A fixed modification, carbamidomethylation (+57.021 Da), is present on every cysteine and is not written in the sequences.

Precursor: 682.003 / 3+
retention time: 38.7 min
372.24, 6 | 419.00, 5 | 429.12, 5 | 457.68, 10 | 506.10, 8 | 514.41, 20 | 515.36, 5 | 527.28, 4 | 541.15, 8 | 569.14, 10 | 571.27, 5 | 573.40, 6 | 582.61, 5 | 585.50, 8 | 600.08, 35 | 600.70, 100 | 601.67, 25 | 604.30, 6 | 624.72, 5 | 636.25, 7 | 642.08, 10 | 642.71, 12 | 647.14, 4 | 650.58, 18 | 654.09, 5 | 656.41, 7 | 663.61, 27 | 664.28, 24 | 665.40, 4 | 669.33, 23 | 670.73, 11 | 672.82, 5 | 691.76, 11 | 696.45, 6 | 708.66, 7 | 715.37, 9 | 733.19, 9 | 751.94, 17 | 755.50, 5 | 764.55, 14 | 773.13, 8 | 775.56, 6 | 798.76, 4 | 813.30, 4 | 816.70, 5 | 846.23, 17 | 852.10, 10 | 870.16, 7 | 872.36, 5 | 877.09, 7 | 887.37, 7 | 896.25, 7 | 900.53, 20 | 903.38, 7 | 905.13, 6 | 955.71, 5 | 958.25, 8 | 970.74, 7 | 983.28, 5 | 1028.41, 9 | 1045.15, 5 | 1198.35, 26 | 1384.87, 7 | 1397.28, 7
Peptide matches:
1. WM[Oxidation]AEHMLLLGIESPDGTK | 0.60
2. WMAEHM[Oxidation]LLLGIESPDGTK | 0.35
Source protein: Phosphoenolpyruvate carboxykinase [GTP] (pckG, B2URF0); Protein positions: 246-263; Taxon: Akkermansia muciniphila; Observed mass: 2042.987 Da
Peak assignments (first sequence): y6 at 604.30, y7 at 733.19, y8 at 846.23, y9 at 903.38, b8 at 1028.41, b8^2 at 514.41, b10 at 1198.35, b10^2 at 600.08, b11^2 at 656.41, b13^2 at 764.55, a4 at 506.10

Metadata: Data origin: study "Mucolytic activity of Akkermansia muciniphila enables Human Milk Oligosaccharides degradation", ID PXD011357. Taxonomy: Akkermansia muciniphila ATCC BAA-835. The study asks whether Akkermansia muciniphila can grow on human milk and degrade human milk oligosaccharides using its mucin-degrading enzymes. Label-free proteomics compared cells grown in basal medium with purified mucin (15 h) against cells grown with 10% human milk (48 h), with 4 biological replicates each and each gel lane cut into three slices. Sample details: strain: Muc T (ATCC BAA-835); material: cells; genotype: wild type; medium: basal medium with 0.5% purified mucin; time: 15 h. Protein digestion was performed with trypsin. The fragmentation method was CID, and the measurements were made on LTQ Orbitrap. Fragment tolerance: 0.5 m/z.